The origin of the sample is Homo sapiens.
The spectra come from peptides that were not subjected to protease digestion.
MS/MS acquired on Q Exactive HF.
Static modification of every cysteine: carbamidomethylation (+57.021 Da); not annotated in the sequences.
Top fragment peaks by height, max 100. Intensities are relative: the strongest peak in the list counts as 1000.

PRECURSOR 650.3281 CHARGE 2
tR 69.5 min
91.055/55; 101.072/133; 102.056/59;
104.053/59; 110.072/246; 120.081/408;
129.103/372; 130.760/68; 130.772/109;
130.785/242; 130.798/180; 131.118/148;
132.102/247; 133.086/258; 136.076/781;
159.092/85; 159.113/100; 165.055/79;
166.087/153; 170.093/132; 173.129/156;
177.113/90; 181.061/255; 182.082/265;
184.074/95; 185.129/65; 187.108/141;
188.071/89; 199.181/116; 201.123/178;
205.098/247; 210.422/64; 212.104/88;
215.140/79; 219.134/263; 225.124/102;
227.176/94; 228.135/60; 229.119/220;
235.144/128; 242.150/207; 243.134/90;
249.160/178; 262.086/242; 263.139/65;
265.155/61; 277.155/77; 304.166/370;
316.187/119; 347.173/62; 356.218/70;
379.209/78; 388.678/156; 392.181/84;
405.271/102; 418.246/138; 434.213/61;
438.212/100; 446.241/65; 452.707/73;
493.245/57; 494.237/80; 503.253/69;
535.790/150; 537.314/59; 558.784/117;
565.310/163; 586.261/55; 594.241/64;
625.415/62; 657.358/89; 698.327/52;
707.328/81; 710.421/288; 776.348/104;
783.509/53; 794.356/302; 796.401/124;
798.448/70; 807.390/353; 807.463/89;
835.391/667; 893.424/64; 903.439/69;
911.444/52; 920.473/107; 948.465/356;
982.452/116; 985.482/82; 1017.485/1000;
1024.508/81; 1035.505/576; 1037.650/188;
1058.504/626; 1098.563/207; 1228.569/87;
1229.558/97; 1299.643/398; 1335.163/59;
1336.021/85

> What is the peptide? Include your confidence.
LQHDFGHLSVF (99%)

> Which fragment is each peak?
101.07 = immonium Q; 110.07 = immonium H; 120.08 = immonium F; 166.09 = y1; 225.12 = b2-17; 242.15 = b2; 265.16 = y2; 379.21 = b3; 494.24 = b4; 558.78 = b10-18^2+; 698.33 = b6; 807.39 = a7; 835.39 = b7; 903.44 = y8-18; 920.47 = a8; 948.47 = b8; 1017.49 = b9-18; 1035.51 = b9; 1058.50 = y9; 1299.64 = precursor

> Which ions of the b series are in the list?
b2, b3, b4, b6, b7, b8 and b9.

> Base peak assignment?
The identity of the m/z 1017.485 peak is b9-18: the first 9 residues (LQHDFGHLS), charge 1+ after loss of water.